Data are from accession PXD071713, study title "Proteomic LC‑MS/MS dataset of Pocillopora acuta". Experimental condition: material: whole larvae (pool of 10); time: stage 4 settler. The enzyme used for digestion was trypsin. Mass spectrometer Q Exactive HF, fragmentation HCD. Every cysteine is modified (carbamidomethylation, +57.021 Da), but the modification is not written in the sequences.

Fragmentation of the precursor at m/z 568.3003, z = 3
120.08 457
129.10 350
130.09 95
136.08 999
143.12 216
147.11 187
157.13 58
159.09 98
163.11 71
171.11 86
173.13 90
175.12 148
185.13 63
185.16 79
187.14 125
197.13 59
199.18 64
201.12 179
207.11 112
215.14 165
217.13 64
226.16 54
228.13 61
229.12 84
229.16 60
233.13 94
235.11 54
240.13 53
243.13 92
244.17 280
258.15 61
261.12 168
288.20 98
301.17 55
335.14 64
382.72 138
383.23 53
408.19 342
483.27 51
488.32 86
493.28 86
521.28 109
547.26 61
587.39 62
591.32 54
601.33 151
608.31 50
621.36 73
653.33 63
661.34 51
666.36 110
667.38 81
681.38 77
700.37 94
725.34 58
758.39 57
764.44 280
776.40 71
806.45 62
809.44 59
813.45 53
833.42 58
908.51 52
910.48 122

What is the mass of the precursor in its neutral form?
1701.879 Da [(m/z − 1.00728) × 3].

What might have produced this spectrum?
EKNGYLAYPYFIPK (0.99)

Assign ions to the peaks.
147.11	y1
244.17	y2
667.38	y5
764.44	y6
382.72	y6^2+
666.36	y11^2+
258.15	b2
776.40	b7
129.10	y1-H2O
130.09	y1-NH3
226.16	y2-H2O
910.48	y7-NH3
240.13	b2-H2O
758.39	b7-H2O
335.14	int. NGY
408.19	int. PYF
521.28	int. PYFI
120.08	Imm-F
136.08	Imm-Y